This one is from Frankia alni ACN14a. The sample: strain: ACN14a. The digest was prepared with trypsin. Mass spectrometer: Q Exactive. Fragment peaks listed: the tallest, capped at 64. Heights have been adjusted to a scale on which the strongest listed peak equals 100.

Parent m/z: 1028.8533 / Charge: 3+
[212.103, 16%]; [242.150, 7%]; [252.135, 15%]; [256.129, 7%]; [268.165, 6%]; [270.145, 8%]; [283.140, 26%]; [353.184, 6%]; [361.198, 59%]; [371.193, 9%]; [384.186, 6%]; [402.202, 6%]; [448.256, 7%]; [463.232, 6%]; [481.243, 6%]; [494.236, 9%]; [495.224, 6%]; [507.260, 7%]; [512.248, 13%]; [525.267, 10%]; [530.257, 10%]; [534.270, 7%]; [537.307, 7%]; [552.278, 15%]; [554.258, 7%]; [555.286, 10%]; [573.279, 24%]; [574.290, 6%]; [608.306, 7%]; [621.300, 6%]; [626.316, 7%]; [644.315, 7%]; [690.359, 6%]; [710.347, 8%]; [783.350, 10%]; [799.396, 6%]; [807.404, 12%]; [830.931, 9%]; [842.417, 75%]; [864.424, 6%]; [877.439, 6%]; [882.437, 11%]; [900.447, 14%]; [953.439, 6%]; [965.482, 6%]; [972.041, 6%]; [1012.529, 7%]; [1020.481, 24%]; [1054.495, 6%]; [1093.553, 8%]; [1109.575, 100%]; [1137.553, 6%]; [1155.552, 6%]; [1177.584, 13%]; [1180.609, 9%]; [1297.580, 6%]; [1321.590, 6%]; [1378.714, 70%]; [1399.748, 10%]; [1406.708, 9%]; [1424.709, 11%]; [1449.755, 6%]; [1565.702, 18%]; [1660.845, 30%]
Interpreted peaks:
- 212.103: internal PN
- 252.135: internal APT-H2O
- 256.129: b3-H2O
- 268.165: internal PGL
- 270.145: internal APT
- 283.140: internal APN
- 353.184: internal PASP
- 361.198: y2
- 371.193: internal PTAT
- 384.186: b4-H2O
- 402.202: b4
- 481.243: internal PTAPN
- 512.248: b6-H2O
- 525.267: internal PASPTA
- 530.257: b6
- 537.307: internal PTAPGL
- 552.278: internal PTAPNA
- 555.286: y10 2+
- 573.279: y4
- 626.316: y5-H2O
- 644.315: y5
- 710.347: b8-H2O
- 799.396: b9
- 830.931: y16 2+
- 842.417: y7
- 882.437: b10-H2O
- 900.447: b10
- 965.482: y19 2+
- 1012.529: y9
- 1109.575: y10
- 1137.553: b13-H2O
- 1155.552: b13
- 1180.609: y11
- 1378.714: y13
- 1406.708: b16-H2O
- 1424.709: b16
- 1449.755: y14
- 1660.845: y16
Potential peptides:
- TTAQGAPTATPASPTAPNAPTAPGLPTAPDWR	90%
Formula: C135H210N38O45
Calculated mass: 3083.5312 Da
Mass error: +2.2 ppm
Share of listed intensity explained: 75%
From protein: Dihydrolipoamide acetyltransferase component of pyruvate dehydrogenase complex (aceF, Q0RUI8)
Position in protein: 238-269
Species: Frankia alni
Stretches of unproven order: T1-Q4, G5-A6, P7-A9, P11-S13, P14-A16, P17-N18, P20-T21, G24-L25, P26-T27, P29-D30, W31-R32